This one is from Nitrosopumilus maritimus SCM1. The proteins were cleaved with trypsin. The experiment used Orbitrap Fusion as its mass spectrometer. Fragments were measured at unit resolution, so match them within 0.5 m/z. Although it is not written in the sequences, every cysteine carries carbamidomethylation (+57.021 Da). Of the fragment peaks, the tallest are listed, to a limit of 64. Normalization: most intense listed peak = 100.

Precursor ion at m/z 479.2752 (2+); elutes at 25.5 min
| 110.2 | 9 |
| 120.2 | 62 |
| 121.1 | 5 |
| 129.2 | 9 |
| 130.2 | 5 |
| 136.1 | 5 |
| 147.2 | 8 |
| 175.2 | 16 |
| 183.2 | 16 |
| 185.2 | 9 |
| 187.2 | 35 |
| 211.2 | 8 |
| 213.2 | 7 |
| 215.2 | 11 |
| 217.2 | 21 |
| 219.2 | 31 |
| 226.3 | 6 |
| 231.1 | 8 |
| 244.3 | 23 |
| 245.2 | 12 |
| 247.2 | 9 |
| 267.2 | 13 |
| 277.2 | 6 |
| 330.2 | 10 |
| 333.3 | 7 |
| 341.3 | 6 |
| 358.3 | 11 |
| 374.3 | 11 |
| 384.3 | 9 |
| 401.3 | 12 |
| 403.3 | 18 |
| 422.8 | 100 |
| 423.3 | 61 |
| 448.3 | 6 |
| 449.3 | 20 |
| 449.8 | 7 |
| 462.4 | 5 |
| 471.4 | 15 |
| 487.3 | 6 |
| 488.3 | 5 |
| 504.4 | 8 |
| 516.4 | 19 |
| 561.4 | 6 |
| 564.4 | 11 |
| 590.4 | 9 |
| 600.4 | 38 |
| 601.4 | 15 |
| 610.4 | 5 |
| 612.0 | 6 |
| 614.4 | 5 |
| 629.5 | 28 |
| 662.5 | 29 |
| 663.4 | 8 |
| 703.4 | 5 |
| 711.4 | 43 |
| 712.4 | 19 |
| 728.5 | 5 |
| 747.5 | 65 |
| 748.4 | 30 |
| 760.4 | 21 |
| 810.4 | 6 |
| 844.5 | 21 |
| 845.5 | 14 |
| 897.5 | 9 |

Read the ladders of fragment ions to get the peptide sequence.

The precursor ion (m/z 479.2752, charge 2+) has a neutral mass of 956.536 Da.

y series, reading in from the C-terminus, initial value water plus a proton (19.018):
y1 147.2: +128.2 = K/Q
y2 244.3: +97.1 = P
y4 471.4: +227.1 = possibly A + R, or K/Q + V, or L/I + N
y5 600.4: +129.0 = E
y6 747.5: +147.1 = F
y7 844.5: +97.0 = P
Taking the last y ion from MH+ leaves 113.0 = L/I

For the b series, read from the N-terminus and start from a proton (1.007):
b2 211.2: +210.2 = possibly L/I + P
b4 487.3: +276.1 = possibly E + F, or E + M(+15.99), or L/I + Y

Result: LPFE<gap 227.1>P(K/Q), incomplete where a mass is shown. L is written for L/I.

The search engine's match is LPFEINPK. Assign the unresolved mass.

- IN: calculated 227.127, observed 227.1
Peptide mass: 956.533 Da (calculated).

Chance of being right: 0.99
Assigned peaks: 120.2 [immonium F] | 129.2 [y1-H2O] | 147.2 [y1] | 183.2 [a2] | 211.2 [b2] | 226.3 [y2-H2O] | 244.3 [y2] | 330.2 [a3] | 358.3 [y3 or b3] | 374.3 [y6(2+)] | 422.8 [y7(2+)] | 471.4 [y4] | 487.3 [b4] | 600.4 [y5] | 601.4 [y5 13C] | 747.5 [y6] | 748.4 [y6 13C] | 844.5 [y7] | 845.5 [y7 13C]